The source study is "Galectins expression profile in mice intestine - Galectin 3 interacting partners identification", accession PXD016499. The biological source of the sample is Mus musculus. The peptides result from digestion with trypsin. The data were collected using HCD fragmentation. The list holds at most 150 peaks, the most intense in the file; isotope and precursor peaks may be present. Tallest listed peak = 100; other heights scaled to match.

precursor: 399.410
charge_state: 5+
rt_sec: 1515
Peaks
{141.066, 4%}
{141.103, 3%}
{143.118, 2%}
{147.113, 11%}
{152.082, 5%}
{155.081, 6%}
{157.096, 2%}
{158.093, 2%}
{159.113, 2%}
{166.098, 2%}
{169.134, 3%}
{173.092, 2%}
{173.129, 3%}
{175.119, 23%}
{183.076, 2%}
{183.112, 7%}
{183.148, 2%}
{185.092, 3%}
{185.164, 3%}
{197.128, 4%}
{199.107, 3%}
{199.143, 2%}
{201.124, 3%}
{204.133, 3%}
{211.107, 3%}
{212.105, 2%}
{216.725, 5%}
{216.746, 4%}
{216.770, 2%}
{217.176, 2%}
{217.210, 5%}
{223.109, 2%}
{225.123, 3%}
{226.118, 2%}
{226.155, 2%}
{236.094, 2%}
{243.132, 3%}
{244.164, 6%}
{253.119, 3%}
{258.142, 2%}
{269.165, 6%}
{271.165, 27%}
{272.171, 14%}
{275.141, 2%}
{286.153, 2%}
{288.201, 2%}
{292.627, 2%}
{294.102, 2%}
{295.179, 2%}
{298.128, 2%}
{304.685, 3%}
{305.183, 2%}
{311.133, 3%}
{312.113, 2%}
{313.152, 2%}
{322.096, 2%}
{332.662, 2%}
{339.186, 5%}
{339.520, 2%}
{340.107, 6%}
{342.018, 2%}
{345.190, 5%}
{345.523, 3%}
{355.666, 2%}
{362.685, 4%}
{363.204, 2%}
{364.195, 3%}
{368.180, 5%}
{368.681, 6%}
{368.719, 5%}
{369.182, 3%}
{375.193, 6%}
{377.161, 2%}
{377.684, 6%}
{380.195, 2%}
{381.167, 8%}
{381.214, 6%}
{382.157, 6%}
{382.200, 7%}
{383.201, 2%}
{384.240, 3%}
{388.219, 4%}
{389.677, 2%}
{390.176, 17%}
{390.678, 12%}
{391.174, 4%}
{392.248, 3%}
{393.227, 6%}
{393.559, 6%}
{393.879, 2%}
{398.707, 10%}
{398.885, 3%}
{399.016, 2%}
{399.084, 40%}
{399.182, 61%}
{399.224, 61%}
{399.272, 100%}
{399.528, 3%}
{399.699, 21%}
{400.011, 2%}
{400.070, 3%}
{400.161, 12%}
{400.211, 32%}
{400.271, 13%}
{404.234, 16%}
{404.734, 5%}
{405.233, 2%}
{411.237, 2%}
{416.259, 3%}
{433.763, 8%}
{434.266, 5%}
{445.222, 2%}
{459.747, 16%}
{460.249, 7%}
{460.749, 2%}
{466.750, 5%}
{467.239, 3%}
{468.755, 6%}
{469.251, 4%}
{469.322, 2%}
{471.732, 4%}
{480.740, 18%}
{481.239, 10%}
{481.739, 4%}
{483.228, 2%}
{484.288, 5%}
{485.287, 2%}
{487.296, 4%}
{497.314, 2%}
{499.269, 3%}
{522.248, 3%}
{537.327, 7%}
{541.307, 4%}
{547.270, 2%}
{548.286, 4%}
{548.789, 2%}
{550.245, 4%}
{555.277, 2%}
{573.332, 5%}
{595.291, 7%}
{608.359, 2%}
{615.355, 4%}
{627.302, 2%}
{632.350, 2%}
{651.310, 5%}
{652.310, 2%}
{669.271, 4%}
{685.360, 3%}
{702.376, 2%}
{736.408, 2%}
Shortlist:
1) [Acetyl]-HC[Carbamidomethyl]PLKAPGGPEAGAAHKPR [90%]
Intensity explained: 19% | Bond coverage: 11 of 18
Explained peaks:
a(1): 152.082
y(1)-NH3: 158.093
y(1): 175.119
internal-PGG: 212.105
internal-APG: 226.118
y(4)²⁺: 269.165
y(5)²⁺: 304.685
a(2): 312.113
b(2)-H2O: 322.096
b(2): 340.107
y(10)³⁺: 345.190
y(10)³⁺+i: 345.523
y(11)³⁺: 364.195
y(7)²⁺: 368.719
b(6)²⁺: 375.193
y(8)²⁺: 404.234
y(8)²⁺+i: 404.734
y(8)²⁺+2i: 405.233
y(9)-H2O²⁺: 459.747
y(9)-H2O²⁺+i: 460.249
y(9)-H2O²⁺+2i: 460.749
y(9)²⁺: 468.755
b(9)-H2O²⁺: 471.732
b(9)²⁺: 480.740
b(9)²⁺+i: 481.239
b(9)²⁺+2i: 481.739
internal-C[Carbamidomethyl]PLK: 499.269
a(4): 522.248
y(4): 537.327
b(4): 550.245
y(5): 608.359